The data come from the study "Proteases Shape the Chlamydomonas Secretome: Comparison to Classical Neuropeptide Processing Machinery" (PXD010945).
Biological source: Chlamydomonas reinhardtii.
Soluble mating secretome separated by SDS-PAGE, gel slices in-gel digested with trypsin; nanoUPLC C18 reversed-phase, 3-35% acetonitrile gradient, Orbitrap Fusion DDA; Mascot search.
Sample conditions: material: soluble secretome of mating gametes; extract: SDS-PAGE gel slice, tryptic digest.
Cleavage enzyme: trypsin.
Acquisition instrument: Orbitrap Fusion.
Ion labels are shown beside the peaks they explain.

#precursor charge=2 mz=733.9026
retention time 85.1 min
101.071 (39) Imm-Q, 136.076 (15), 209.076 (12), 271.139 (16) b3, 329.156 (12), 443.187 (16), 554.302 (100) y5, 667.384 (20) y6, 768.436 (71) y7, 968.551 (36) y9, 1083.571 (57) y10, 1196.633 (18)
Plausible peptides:
#1 AAQLDSITIPQGPR | 90%
Formula: C63H107N19O21 | Precursor error: +1.2 ppm | Taxon: Chlamydomonas reinhardtii | Observed mass: 1465.791 Da